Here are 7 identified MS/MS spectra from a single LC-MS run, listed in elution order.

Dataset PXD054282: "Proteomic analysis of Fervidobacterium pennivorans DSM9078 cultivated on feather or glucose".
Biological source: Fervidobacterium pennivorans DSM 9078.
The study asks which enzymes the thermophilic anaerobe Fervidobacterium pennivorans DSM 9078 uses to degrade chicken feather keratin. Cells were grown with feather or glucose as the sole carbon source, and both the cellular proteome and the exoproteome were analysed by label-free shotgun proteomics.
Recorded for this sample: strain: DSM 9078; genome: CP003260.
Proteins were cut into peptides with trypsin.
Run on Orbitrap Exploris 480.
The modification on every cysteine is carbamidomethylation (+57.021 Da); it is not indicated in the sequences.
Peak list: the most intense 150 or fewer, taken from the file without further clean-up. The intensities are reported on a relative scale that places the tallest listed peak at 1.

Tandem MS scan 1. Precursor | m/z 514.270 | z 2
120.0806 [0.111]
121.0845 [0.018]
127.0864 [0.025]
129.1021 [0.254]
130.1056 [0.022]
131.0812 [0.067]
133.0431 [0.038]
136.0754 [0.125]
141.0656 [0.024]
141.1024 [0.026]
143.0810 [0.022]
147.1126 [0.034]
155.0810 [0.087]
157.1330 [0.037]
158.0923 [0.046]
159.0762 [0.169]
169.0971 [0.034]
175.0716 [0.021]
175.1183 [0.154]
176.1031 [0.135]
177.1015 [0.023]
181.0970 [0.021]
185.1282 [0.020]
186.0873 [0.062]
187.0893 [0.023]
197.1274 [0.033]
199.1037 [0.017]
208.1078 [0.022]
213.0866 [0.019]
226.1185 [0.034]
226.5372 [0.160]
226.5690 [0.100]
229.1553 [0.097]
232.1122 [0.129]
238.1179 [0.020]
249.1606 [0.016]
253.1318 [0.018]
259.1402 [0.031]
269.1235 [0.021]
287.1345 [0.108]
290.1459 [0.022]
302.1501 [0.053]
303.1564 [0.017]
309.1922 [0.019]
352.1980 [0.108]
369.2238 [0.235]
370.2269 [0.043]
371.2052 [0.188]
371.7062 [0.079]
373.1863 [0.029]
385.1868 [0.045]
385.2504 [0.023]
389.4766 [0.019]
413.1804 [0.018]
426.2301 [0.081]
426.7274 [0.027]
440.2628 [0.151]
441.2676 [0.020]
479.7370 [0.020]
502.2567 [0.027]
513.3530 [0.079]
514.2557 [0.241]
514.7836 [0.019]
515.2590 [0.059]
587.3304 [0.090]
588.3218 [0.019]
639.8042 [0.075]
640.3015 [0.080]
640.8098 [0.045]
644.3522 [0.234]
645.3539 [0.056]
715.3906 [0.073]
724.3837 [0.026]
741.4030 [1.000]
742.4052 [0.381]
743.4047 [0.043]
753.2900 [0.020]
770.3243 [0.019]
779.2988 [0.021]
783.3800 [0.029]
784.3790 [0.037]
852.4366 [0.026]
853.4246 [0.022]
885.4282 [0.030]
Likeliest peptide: TGQPGFAPPR
ID confidence: firm, 99%
PTMs: none
Monoisotopic mass: 1026.5247 Da
Matched intensity: 60%
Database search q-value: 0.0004
Measured neutral mass: 1026.525 Da
Fragment annotation:
mz,ion
120.0806,F immonium
121.0845,F immonium isotope
127.0864,int(PG-CO)
131.0812,a2
141.0656,b2-H2O
141.1024,int(AP-CO)
155.0810,int(PG)
158.0923,y1-NH3
159.0762,b2
169.0971,int(AP)
175.1183,y1
186.0873,int(GQ)
226.1185,int(QP)
259.1402,a3
269.1235,b3-H2O
287.1345,b3
302.1501,int(PGF)
303.1564,int(PGF) isotope
352.1980,y3-NH3
369.2238,y3
370.2269,y3 isotope
371.2052,y7++
371.7062,y7++ isotope
373.1863,int(PGFA)
440.2628,y4
441.2676,y4 isotope
587.3304,y5
644.3522,y6
645.3539,y6 isotope
724.3837,y7-NH3
741.4030,y7
742.4052,y7 isotope
743.4047,y7 2nd isotope
852.4366,y8-NH3
853.4246,b9

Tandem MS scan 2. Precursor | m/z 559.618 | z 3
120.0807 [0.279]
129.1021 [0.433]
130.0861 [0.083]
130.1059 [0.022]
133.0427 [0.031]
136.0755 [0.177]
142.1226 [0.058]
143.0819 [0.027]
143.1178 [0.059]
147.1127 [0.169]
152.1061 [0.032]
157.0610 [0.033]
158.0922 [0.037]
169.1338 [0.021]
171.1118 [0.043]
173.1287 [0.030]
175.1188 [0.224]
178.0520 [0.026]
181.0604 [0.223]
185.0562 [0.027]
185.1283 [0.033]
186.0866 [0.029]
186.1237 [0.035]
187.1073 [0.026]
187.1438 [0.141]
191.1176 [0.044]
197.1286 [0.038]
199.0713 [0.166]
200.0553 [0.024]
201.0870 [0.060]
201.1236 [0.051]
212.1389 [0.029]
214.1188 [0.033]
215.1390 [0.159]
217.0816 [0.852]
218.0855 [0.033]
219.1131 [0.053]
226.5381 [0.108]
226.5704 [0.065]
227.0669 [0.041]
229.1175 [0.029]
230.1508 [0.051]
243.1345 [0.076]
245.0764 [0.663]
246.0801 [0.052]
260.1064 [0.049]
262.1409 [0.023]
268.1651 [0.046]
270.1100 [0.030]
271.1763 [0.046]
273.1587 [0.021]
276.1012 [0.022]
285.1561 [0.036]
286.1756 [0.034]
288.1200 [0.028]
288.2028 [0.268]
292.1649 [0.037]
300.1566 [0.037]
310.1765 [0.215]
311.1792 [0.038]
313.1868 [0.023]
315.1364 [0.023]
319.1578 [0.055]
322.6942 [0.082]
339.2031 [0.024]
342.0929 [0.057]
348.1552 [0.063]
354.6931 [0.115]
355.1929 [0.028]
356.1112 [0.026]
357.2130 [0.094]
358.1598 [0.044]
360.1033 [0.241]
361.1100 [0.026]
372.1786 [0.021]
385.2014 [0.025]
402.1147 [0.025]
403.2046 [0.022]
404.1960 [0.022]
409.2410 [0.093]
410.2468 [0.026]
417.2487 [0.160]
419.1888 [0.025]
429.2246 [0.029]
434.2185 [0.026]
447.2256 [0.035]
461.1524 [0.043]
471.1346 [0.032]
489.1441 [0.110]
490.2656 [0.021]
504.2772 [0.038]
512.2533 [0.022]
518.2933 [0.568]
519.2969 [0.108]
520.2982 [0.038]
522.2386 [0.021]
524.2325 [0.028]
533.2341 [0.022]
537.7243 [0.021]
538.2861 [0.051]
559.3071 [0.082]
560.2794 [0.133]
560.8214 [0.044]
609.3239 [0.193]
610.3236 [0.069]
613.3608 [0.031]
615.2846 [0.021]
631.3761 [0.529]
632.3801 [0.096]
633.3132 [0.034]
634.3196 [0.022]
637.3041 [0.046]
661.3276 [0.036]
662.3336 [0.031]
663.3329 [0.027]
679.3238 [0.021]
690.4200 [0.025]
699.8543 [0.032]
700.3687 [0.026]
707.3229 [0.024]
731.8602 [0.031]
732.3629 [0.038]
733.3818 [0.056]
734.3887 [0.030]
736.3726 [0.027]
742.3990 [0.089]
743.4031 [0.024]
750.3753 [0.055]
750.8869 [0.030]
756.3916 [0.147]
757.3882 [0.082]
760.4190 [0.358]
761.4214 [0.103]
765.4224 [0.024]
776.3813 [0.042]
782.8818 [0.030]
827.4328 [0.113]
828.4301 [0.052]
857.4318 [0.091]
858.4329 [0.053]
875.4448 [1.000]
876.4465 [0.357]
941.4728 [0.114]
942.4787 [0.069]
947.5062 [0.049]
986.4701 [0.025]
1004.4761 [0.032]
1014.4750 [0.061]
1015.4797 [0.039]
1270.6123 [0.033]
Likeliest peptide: LTKM(+15.99)M(+15.99)VNAFAEVYK
ID confidence: firm, 99%
PTMs: oxidation on M4 and oxidation on M5
Monoisotopic mass: 1675.8314 Da
Matched intensity: 23%
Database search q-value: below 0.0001
Measured neutral mass: 1675.832 Da
Fragment annotation:
mz,ion
120.0807,F immonium
129.1021,y1-H2O
130.0861,y1-NH3
130.1059,y1-H2O isotope
136.0755,Y immonium
147.1127,y1
187.1438,a2
197.1286,b2-H2O
215.1390,b2
292.1649,y2-H2O
310.1765,y2
311.1792,y2 isotope
319.1578,b5++
409.2410,y3
410.2468,y3 isotope
490.2656,b4
538.2861,y4
609.3239,y5
610.3236,y5 isotope
637.3041,b5
699.8543,y12-CH4SO++
731.8602,y12++
732.3629,y12++ isotope
736.3726,b6
756.3916,y6
757.3882,y6 isotope
827.4328,y7
828.4301,y7 isotope
941.4728,y8
942.4787,y8 isotope
1270.6123,y11-CH4SO

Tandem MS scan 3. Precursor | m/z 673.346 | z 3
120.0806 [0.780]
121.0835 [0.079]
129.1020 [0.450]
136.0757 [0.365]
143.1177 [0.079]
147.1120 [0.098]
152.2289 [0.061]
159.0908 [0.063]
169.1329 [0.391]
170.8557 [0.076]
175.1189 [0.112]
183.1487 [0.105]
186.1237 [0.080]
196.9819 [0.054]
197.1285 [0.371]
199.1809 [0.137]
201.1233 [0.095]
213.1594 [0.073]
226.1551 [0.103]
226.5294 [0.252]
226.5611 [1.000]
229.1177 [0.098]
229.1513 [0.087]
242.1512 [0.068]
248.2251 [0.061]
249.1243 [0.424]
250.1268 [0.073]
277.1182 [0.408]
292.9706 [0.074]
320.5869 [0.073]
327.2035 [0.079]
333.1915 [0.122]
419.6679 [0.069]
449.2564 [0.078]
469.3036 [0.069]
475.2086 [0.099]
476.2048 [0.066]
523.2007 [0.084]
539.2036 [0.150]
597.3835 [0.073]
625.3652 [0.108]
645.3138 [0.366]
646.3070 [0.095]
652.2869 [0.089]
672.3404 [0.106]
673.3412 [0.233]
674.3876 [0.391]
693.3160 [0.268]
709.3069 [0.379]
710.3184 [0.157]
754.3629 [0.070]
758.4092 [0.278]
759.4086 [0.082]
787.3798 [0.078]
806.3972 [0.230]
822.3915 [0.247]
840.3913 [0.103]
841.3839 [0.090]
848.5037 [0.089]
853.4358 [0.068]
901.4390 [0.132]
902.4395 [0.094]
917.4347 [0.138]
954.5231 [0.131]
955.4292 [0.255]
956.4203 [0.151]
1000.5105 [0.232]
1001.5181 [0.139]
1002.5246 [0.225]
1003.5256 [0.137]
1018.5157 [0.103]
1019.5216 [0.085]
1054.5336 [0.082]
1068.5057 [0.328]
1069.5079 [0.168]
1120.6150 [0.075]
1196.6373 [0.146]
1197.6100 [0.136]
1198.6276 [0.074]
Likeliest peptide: MKLGNELDVPVIGLGCM(+15.99)R
ID confidence: good, 90%
PTMs: oxidation on M17
Monoisotopic mass: 2017.0159 Da
Matched intensity: 19%
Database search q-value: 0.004
Measured neutral mass: 2017.016 Da
Fragment annotation:
mz,ion
175.1189,y1
475.2086,y4-CH4SO
539.2036,y4
645.3138,y6-CH4SO
652.2869,y5
673.3412,parent+++
709.3069,y6
822.3915,y7
901.4390,b8
902.4395,b8 isotope
1000.5105,b9
1001.5181,b9 isotope
1018.5157,y9
1019.5216,y9 isotope
1196.6373,b11

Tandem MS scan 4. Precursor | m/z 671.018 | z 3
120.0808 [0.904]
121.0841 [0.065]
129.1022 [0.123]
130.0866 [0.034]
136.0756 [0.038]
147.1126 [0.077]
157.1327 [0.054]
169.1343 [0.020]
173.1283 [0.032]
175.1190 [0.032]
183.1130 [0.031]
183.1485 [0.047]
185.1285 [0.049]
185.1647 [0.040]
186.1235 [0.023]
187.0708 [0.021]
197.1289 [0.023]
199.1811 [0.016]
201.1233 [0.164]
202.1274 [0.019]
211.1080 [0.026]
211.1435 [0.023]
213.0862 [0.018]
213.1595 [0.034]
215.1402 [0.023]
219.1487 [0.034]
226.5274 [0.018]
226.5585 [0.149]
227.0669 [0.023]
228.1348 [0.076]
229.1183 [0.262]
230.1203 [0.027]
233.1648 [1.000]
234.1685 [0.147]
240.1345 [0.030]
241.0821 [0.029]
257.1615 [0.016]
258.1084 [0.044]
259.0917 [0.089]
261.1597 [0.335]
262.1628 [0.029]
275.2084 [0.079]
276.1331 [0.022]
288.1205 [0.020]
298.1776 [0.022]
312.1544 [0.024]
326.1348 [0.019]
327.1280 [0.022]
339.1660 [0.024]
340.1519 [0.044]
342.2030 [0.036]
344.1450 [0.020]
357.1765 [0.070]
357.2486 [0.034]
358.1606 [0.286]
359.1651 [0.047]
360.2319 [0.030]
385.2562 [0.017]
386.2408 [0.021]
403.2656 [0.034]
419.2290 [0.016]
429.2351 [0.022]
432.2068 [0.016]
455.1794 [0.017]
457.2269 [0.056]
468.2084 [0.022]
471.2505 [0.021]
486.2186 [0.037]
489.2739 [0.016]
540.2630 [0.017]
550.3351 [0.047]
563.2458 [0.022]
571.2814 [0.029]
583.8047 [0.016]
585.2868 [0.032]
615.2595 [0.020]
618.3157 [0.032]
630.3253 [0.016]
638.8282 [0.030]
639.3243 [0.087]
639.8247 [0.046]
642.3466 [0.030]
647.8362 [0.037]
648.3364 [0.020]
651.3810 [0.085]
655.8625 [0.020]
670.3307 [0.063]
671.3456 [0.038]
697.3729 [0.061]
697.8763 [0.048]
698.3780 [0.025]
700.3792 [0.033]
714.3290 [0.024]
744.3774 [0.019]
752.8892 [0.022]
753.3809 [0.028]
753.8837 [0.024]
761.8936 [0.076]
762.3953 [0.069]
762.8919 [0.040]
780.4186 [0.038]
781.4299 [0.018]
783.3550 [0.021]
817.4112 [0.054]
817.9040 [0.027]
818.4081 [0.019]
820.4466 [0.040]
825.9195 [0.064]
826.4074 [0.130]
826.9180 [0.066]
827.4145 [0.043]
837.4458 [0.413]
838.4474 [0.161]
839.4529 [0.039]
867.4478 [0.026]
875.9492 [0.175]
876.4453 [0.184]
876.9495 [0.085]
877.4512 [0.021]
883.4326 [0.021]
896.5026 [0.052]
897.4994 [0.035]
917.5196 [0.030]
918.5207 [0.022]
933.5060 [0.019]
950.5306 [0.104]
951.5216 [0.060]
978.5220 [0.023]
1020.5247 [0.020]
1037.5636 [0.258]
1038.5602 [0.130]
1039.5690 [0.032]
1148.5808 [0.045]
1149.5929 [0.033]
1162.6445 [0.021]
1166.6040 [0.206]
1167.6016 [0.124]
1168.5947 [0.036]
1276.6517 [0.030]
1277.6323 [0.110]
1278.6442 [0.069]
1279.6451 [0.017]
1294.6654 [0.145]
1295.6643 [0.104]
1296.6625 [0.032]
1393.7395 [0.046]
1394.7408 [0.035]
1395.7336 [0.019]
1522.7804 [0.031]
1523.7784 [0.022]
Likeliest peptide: FIVEEVQESIGETFQKK
ID confidence: firm, 99%
PTMs: none
Monoisotopic mass: 2010.0310 Da
Matched intensity: 82%
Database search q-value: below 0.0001
Measured neutral mass: 2010.032 Da
Fragment annotation:
mz,ion
120.0808,F immonium
121.0841,F immonium isotope
129.1022,y1-H2O
130.0866,y1-NH3
147.1126,y1
173.1283,int(SI-CO)
183.1130,int(SI-H2O)
185.1647,int(IV-CO)
187.0708,int(GE)
201.1233,int(SI)
202.1274,int(SI) isotope
211.1080,int(VE-H2O)
213.1595,int(IV)
228.1348,int(VQ)
229.1183,int(VE)
230.1203,int(VE) isotope
233.1648,a2
234.1685,a2 isotope
241.0821,int(EE-H2O)
257.1615,int(QK)
258.1084,int(QE)
259.0917,int(EE)
261.1597,b2
262.1628,b2 isotope
275.2084,y2
276.1331,int(FQ)
288.1205,int(GET)
339.1660,int(EVQ-H2O)
340.1519,int(VEE-H2O)
342.2030,int(IVE)
357.1765,int(EVQ)
358.1606,int(VEE)
359.1651,int(VEE) isotope
360.2319,b3
385.2562,y3-H2O
386.2408,y3-NH3
403.2656,y3
419.2290,y7++
457.2269,int(VEEV)
486.2186,int(EEVQ)
489.2739,b4
550.3351,y4
583.8047,y10++
618.3157,b5
638.8282,y11-H2O++
639.3243,y11-NH3++
639.8247,y11-NH3++ isotope
647.8362,y11++
648.3364,y11++ isotope
651.3810,y5
697.3729,y12++
697.8763,y12++ isotope
698.3780,y12++ 2nd isotope
752.8892,y13-H2O++
753.3809,y13-NH3++
753.8837,y13-NH3++ isotope
761.8936,y13++
762.3953,y13++ isotope
762.8919,y13++ 2nd isotope
780.4186,y6
817.4112,y14-H2O++
826.4074,y14++
837.4458,y7
838.4474,y7 isotope
839.4529,y7 2nd isotope
875.9492,y15++
876.4453,y15++ isotope
876.9495,y15++ 2nd isotope
877.4512,y15++ 3rd isotope
933.5060,y8-NH3
950.5306,y8
1020.5247,y9-NH3
1037.5636,y9
1038.5602,y9 isotope
1039.5690,y9 2nd isotope
1148.5808,y10-H2O
1149.5929,y10-H2O isotope
1166.6040,y10
1167.6016,y10 isotope
1168.5947,y10 2nd isotope
1276.6517,y11-H2O
1277.6323,y11-NH3
1278.6442,y11-NH3 isotope
1279.6451,y11-NH3 2nd isotope
1294.6654,y11
1295.6643,y11 isotope
1296.6625,y11 2nd isotope
1393.7395,y12
1394.7408,y12 isotope
1395.7336,y12 2nd isotope
1522.7804,y13
1523.7784,y13 isotope

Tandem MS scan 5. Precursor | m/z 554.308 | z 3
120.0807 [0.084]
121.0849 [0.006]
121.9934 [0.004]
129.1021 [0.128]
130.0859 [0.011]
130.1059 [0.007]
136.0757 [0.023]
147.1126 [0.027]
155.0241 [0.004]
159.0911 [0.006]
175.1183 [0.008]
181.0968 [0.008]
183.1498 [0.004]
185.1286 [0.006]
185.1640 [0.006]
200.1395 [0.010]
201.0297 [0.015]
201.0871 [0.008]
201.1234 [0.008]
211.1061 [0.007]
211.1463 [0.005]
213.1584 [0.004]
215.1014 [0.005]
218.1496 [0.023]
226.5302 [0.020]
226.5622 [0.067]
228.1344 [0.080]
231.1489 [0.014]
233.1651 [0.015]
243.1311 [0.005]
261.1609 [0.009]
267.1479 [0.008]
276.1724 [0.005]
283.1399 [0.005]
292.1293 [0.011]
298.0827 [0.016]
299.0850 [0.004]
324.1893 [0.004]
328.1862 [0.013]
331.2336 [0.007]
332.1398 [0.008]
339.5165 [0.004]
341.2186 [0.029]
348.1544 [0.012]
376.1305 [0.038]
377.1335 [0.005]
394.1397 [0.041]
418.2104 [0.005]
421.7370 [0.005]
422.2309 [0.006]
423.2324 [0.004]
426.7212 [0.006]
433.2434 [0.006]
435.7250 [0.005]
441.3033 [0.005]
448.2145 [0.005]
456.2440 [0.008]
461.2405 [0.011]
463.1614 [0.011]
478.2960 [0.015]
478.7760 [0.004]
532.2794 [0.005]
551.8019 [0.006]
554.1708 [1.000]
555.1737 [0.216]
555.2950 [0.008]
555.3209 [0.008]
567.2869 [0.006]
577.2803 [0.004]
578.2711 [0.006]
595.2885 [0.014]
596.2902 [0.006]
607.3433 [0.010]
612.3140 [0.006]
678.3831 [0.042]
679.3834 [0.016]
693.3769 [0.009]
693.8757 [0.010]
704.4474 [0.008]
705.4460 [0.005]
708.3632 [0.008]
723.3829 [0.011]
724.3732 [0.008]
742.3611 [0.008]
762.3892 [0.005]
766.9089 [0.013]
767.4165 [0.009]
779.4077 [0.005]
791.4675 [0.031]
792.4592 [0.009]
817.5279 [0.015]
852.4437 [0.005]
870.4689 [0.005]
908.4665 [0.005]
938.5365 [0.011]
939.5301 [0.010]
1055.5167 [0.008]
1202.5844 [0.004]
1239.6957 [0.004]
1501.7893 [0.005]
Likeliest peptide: KFFGDKFIAEFLAK
ID confidence: firm, 99%
PTMs: none
Monoisotopic mass: 1659.9025 Da
Matched intensity: 22%
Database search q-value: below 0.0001
Measured neutral mass: 1659.902 Da
Fragment annotation:
mz,ion
120.0807,F immonium
121.0849,F immonium isotope
129.1021,y1-H2O
130.0859,y1-NH3
130.1059,y1-H2O isotope
147.1126,y1
200.1395,y2-H2O
201.1234,y2-NH3
218.1496,y2
276.1724,b2
331.2336,y3
348.1544,int(AEF)
426.7212,b7-H2O++
435.7250,b7++
461.2405,int(FIAE)
478.2960,y4
577.2803,b5-H2O
595.2885,b5
596.2902,b5 isotope
607.3433,y5
678.3831,y6
679.3834,y6 isotope
693.3769,y12++
693.8757,y12++ isotope
723.3829,b6
766.9089,y13++
767.4165,y13++ isotope
791.4675,y7
852.4437,b7-H2O
938.5365,y8

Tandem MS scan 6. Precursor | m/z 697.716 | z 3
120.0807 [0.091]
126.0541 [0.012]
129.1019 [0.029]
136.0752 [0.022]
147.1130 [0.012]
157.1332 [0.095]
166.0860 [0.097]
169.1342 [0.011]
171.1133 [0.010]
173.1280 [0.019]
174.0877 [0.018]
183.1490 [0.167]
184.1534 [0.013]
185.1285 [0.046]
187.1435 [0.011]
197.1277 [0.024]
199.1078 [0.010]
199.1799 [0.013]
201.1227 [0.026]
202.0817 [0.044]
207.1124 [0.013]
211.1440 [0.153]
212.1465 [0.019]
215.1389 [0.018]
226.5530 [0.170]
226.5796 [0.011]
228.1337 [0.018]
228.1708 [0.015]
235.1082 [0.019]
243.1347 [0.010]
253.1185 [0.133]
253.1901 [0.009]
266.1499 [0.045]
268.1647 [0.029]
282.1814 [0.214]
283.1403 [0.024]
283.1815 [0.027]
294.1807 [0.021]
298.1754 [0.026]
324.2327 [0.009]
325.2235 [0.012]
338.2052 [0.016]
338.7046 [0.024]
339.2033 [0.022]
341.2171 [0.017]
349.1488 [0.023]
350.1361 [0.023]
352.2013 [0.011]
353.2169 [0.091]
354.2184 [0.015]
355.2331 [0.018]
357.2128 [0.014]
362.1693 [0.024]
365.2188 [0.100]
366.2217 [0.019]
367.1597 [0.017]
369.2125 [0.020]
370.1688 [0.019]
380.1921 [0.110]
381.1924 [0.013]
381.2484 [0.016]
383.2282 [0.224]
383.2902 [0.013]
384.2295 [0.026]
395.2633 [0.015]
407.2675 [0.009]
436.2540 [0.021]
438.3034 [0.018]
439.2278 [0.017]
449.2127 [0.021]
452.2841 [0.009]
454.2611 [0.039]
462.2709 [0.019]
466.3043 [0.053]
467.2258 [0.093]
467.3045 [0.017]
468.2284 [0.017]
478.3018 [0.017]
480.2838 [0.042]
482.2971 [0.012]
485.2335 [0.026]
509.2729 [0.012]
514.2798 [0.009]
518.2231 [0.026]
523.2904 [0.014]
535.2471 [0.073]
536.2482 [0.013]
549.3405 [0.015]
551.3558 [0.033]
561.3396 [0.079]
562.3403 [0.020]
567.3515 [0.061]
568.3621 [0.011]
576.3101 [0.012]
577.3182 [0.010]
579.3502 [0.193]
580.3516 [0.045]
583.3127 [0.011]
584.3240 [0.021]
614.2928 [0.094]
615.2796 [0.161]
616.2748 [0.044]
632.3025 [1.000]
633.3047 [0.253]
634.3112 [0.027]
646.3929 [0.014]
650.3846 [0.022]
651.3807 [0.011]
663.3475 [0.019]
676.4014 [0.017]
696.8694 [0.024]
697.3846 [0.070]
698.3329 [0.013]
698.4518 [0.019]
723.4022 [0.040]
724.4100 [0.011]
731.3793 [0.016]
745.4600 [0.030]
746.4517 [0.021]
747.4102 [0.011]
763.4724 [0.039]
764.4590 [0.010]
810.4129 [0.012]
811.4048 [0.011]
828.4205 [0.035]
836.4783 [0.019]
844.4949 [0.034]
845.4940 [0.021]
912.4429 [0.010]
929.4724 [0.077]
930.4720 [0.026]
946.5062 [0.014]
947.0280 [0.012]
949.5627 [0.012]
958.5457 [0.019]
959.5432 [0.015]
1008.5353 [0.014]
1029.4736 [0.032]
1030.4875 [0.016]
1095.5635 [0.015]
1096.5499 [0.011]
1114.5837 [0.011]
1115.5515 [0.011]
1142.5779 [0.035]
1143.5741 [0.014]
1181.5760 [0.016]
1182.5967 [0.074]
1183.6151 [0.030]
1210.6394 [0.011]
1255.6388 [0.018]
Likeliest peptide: VTIEERDEGILITLTNFK
ID confidence: good, 90%
PTMs: none
Monoisotopic mass: 2090.1259 Da
Matched intensity: 6%
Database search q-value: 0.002
Measured neutral mass: 2090.126 Da
Fragment annotation:
mz,ion
120.0807,F immonium
129.1019,y1-H2O
147.1130,y1
173.1280,a2
201.1227,b2
294.1807,y2
509.2729,y4
723.4022,y6
724.4100,y6 isotope
836.4783,y7
949.5627,y8
1029.4736,b9
1142.5779,b10
1143.5741,b10 isotope
1255.6388,b11

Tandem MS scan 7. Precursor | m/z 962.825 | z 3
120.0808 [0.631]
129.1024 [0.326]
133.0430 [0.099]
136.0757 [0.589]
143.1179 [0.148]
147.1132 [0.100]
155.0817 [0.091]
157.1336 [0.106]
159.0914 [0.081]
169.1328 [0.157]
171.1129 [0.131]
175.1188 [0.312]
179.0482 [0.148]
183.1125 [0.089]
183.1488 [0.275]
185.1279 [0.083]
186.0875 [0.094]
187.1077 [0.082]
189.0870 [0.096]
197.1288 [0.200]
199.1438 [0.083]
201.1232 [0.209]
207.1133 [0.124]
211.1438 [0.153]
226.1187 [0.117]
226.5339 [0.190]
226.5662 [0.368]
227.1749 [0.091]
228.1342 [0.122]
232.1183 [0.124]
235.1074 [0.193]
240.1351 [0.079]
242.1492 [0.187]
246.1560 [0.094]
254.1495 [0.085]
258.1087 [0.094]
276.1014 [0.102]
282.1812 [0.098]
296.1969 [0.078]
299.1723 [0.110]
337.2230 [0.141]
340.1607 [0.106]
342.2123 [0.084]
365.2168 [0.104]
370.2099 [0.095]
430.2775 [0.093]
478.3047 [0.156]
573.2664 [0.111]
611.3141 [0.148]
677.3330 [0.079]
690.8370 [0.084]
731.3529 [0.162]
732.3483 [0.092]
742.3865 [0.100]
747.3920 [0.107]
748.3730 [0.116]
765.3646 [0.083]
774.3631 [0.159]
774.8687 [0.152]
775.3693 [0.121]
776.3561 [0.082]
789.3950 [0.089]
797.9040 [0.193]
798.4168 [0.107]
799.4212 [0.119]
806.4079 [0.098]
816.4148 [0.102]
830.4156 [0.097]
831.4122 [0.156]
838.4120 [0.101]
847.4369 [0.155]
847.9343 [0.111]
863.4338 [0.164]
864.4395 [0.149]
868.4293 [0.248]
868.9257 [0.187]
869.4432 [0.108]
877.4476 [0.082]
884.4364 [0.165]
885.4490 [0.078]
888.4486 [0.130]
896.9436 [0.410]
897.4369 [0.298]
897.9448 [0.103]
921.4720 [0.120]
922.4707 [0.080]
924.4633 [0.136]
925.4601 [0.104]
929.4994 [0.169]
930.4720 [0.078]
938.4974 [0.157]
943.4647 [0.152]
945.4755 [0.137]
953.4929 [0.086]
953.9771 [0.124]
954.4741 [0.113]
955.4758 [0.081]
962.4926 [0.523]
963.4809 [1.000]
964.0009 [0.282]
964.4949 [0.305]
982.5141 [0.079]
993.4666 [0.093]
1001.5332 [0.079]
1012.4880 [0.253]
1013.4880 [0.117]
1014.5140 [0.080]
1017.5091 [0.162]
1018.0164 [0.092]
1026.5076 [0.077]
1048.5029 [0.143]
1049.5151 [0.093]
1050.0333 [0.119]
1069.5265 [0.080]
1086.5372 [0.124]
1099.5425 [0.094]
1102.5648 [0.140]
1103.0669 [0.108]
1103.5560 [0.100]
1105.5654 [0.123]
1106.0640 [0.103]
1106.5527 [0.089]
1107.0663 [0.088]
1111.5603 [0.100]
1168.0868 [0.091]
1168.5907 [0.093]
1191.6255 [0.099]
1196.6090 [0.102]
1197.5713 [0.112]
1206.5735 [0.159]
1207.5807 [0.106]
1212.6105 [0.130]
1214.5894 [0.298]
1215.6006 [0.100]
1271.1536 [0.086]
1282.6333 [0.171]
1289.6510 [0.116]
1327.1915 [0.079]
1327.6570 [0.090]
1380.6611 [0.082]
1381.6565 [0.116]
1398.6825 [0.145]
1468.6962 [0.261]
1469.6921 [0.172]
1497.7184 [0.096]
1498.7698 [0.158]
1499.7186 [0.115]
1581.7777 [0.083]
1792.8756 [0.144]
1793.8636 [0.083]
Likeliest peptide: YAIDTIVEEVKKYEFDLVVCPEAR
ID confidence: good, 90%
PTMs: only the fixed ones
Monoisotopic mass: 2885.4521 Da
Matched intensity: 15%
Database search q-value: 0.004
Measured neutral mass: 2885.453 Da
Fragment annotation:
mz,ion
120.0808,F immonium
133.0430,C(cam) immonium
136.0757,Y immonium
175.1188,y1
207.1133,a2
235.1074,b2
246.1560,y2
731.3529,y6
830.4156,y7
868.4293,y14-H2O++
868.9257,y14-H2O++ isotope
877.4476,y14++
982.5141,y16-H2O++
1105.5654,y18++
1106.0640,y18++ isotope
1212.6105,y20++
1497.7184,y12
Likely co-fragmented peptide: AIGAGLAMGIGAIGPGIGEGNVGAHAMDAIAR, 3+, precursor 963.50. Ions: b2 185.1279, b3 242.1492, b5 370.2099, y4 430.2775, b9 742.3865, y8 884.4364, y9 955.4758, y11 1111.5603, y13 1282.6333, y15 1468.6962, y16 1581.7777, y19 1792.8756